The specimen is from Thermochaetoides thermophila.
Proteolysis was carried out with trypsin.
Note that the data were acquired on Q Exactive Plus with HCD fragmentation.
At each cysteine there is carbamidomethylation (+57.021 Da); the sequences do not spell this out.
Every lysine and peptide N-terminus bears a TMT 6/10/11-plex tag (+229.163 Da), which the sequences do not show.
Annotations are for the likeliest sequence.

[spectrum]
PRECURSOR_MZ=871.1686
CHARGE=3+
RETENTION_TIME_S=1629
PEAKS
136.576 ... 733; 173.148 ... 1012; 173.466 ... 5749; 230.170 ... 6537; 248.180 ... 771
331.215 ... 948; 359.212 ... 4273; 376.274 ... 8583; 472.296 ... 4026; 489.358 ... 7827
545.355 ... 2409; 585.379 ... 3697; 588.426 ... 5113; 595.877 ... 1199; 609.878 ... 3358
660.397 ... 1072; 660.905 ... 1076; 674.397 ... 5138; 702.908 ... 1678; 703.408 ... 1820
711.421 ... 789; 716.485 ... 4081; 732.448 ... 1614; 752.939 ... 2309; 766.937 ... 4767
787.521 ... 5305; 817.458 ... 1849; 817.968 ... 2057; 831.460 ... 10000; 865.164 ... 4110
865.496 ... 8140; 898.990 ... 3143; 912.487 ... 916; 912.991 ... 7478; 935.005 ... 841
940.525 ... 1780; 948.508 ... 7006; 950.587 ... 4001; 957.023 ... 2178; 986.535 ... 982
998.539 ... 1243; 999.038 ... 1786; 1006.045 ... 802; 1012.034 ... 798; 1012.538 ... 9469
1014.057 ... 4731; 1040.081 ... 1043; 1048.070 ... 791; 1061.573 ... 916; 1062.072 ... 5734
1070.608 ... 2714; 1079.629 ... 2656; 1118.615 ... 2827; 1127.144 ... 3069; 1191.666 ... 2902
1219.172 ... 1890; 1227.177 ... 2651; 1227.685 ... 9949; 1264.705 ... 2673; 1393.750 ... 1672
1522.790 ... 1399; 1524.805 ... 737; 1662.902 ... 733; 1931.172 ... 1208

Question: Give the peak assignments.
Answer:
376.274: y1 +K
489.358: y2 +I
588.426: y3 +V
716.485: y4 +Q
787.521: y5 +A
950.587: y6 +Y
1079.629: y7 +E
1264.705: y9 +GQ
1393.750: y10 +E
1522.790: y11 +E
940.525: y12(2+) +K
1014.057: y13(2+) +F
1070.608: y14(2+) +I
1127.144: y15(2+) +L
359.212: b1 +E
472.296: b2 +L
585.379: b3 +I
732.448: b4 +F
545.355: b5(2+) +K
609.878: b6(2+) +E
674.397: b7(2+) +E
702.908: b8(2+) +G
766.937: b9(2+) +Q
831.460: b10(2+) +E
912.991: b11(2+) +Y
948.508: b12(2+) +A
1012.538: b13(2+) +Q
1062.072: b14(2+) +V
1118.615: b15(2+) +I
331.215: a1
865.164: parent-H2O(3+)
865.496: parent-NH3(3+)
230.170: cleaved tag
703.408: b8(2+) M+1

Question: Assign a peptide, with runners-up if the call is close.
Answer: ELIFKEEGQEYAQVIK
Confidence in the match: 0.99

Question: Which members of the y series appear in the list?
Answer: y1, y2, y3, y4, y5, y6, y7, y9, y10, y11, y12, y13, y14 and y15.

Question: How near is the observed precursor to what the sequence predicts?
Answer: By calculation the m/z is 871.1699, which means an error of -1.4 ppm.

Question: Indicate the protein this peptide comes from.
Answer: Eukaryotic translation initiation factor 1A (CTHT_0012590, G0S174, Chaetomium thermophilum), residues 25 to 40.

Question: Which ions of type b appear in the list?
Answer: b1, b2, b3, b4, b5, b6, b7, b8, b9, b10, b11, b12, b13, b14 and b15.